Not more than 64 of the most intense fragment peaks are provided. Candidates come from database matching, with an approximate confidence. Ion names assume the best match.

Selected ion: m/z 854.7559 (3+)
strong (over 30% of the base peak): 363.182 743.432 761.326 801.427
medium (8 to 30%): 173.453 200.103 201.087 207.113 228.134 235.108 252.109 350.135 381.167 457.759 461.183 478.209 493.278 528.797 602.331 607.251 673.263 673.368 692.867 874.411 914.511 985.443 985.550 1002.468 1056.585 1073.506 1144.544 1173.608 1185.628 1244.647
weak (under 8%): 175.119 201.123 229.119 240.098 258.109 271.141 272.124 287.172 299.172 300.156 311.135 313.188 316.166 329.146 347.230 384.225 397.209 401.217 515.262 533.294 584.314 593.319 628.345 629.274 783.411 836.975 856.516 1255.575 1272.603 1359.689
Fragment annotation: 175.119 -> y1; 801.427 -> y6; 401.217 -> y6 2+; 914.511 -> y7; 457.759 -> y7 2+; 985.550 -> y8; 493.278 -> y8 2+; 1056.585 -> y9; 528.797 -> y9 2+; 874.411 -> b9; 783.411 -> y6-H2O; 299.172 -> int ALN
Peptide: GTIELTGDSNSNIGM(ox)AALNRGE(cam)IR (0.35)

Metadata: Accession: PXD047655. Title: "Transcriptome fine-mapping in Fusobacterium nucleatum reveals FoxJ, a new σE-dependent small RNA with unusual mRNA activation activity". The sample material stems from Fusobacterium nucleatum subsp. nucleatum ATCC 23726. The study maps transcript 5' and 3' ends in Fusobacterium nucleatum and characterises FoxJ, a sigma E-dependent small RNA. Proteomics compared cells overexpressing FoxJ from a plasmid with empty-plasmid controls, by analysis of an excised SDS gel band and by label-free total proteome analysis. Protein digestion was performed with trypsin. Spectra were recorded on Orbitrap Fusion using HCD fragmentation.